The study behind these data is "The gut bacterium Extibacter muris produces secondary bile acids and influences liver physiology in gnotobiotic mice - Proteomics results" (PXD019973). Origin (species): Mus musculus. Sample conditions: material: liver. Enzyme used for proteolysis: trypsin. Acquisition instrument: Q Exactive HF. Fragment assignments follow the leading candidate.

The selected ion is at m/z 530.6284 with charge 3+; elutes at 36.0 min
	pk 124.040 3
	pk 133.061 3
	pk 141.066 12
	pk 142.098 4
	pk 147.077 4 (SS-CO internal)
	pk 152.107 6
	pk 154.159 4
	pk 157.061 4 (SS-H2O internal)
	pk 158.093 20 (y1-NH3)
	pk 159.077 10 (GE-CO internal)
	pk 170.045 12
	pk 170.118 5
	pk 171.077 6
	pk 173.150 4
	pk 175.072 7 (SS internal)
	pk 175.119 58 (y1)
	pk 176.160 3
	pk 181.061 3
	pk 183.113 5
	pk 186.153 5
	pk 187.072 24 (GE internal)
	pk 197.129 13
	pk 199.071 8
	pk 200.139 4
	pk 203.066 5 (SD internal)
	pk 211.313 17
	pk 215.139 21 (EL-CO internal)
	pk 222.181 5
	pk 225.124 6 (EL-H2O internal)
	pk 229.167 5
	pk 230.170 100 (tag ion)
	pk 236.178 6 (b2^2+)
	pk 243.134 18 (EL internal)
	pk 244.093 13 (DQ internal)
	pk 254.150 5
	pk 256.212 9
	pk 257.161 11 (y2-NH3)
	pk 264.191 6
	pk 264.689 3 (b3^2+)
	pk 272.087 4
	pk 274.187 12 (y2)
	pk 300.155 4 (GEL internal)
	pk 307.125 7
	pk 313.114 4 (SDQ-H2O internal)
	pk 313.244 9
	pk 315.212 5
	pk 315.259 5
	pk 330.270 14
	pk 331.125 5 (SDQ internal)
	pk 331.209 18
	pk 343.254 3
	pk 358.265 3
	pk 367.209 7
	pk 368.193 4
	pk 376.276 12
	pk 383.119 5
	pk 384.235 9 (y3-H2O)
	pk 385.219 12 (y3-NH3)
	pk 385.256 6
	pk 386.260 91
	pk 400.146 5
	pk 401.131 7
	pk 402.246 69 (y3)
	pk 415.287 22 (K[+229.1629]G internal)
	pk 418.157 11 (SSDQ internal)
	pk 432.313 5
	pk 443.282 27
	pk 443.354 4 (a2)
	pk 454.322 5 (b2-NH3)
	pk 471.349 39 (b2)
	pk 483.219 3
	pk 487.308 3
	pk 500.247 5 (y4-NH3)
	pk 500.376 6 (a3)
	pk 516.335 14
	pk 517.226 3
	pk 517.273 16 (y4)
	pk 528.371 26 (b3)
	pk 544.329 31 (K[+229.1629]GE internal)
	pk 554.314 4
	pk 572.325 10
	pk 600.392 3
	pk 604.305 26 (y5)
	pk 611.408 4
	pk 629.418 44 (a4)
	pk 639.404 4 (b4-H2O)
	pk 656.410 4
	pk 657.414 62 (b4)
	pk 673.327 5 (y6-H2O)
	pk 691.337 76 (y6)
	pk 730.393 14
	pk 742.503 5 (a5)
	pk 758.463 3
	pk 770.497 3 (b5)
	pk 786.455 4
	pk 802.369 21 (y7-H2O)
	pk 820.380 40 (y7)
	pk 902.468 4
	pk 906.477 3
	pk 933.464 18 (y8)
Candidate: LK[+229.1629]GELESSDQVR, 99%
PTMs: a TMT 6/10/11-plex tag on K2
Chemical formula: C64[13C]4H117N18[15N]O24
Precursor mass error: +0.6 ppm
Intensity explained: 66%
From protein: Ribosome-binding protein 1 (Rrbp1, Q99PL5)
Protein positions: 1383-1394
Protein's organism: Mus musculus
Precursor neutral mass: 1588.863 Da